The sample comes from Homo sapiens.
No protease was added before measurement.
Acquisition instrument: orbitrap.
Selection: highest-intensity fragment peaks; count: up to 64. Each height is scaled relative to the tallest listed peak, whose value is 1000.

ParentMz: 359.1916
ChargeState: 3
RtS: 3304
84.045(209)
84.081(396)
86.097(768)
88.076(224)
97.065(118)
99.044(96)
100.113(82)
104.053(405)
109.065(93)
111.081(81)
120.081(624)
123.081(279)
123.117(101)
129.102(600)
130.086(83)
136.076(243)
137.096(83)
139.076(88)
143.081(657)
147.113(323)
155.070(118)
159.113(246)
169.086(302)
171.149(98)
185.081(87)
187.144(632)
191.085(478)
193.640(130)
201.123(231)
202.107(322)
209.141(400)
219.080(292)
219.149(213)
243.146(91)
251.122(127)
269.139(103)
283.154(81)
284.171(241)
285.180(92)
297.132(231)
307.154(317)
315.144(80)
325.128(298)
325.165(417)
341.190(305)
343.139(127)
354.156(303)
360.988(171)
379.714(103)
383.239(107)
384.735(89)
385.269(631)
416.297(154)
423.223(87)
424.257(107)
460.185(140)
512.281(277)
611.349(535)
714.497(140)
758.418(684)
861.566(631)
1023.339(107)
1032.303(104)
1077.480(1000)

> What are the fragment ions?
84.045 [E-H2O immonium] | 84.081 [K-NH3 immonium] | 104.053 [M immonium] | 120.081 [F immonium] | 129.102 [y1-H2O] | 130.086 [y1-NH3] | 147.113 [y1] | 159.113 [a2] | 284.171 [y2] | 379.714 [y6++] | 383.239 [y3] | 512.281 [y4] | 611.349 [y5] | 758.418 [y6]

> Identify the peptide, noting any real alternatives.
{"VSMFVEVHK": 0.99}

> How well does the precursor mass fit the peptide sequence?
Theoretical m/z = 359.1917, thus error = -0.2 ppm.

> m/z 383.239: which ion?
m/z 383.239: y3, the last 3 residues (VHK), charge 1+.